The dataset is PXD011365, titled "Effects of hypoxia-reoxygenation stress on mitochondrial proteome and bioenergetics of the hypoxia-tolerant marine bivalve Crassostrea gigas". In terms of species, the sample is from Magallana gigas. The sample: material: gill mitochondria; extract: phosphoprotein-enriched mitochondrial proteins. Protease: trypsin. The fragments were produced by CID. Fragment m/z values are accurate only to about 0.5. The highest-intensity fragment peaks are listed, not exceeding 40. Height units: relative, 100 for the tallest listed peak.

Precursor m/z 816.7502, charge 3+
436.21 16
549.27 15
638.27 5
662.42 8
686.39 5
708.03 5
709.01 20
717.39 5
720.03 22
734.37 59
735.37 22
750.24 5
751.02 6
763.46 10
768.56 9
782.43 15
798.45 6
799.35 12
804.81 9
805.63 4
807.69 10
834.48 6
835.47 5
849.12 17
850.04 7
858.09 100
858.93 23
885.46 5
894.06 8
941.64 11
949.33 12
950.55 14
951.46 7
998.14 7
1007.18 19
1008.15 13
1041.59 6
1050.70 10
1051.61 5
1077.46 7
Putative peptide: KATAYAQPPLDSQQDATLISSSR, very likely, 90%
Mass error: -0.2 ppm | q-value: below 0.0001 | Residues the ladder does not order: K1-Q7, P8-L10, D11-Q13, Q14-D15, S21-R23
Peak assignments: 858.09 y16++; 734.37 b7; 735.37 b7 iso1; 1007.18 b19++; 849.12 y16-H2O++; 436.21 y4; 549.27 y5; 950.55 b18++; 799.35 b15-NH3++ or b15-H2O++; 941.64 b18-H2O++; 807.69 b15++; 1050.70 b20++; 763.46 y7; 894.06 b17++; 662.42 y6; 1077.46 y10; 998.14 b19-H2O++; 1041.59 b10; 834.48 y8; 686.39 b13++; 717.39 b7-NH3